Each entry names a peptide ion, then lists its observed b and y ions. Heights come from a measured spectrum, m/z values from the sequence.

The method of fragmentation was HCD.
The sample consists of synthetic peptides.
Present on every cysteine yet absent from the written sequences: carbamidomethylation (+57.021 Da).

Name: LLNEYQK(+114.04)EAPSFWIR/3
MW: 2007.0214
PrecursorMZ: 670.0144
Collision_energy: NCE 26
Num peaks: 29
175.119 4 y1
227.175 18 b2
288.203 3 y2
341.218 5 b3
403.221 39 y6²⁺
438.740 6 y7²⁺
470.261 6 b4
474.282 7 y3
502.264 2 b7²⁺
566.785 5 b8²⁺
602.304 6 b9²⁺
621.351 6 y4
624.330 8 y9²⁺
633.324 4 b5
688.359 4 y10²⁺
708.383 10 y5
761.383 9 b6
769.891 14 y11²⁺
805.436 100 y6
834.412 9 y12²⁺
876.473 25 y7
891.434 48 y13²⁺
947.976 11 y14²⁺
1003.521 2 b7
1005.515 14 y8
1132.563 3 b8
1203.600 8 b9
1247.653 4 y9
1375.712 1 y10

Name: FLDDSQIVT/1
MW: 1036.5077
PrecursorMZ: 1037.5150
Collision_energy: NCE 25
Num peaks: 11
261.160 7 b2
376.187 7 b3
460.277 6 y4
491.214 22 b4
547.309 2 y5
578.246 12 b5
706.304 84 b6
777.362 3 y7
819.388 100 b7
890.447 7 y8
918.457 47 b8

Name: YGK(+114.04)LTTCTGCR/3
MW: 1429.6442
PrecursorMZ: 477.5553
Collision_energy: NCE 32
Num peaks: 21
175.119 10 y1
221.092 7 b2
247.113 5 y4²⁺
327.128 9 y5²⁺
335.150 8 y2
339.184 3 b5²⁺
377.652 3 y6²⁺
389.708 1 b6²⁺
392.171 65 y3
463.230 17 b3
493.219 100 y4
548.758 2 b9²⁺
576.314 12 b4
605.787 3 y9²⁺
634.298 1 y10²⁺
653.249 70 y5
677.362 8 b5
754.297 29 y6
778.409 4 b6
855.345 19 y7
968.429 14 y8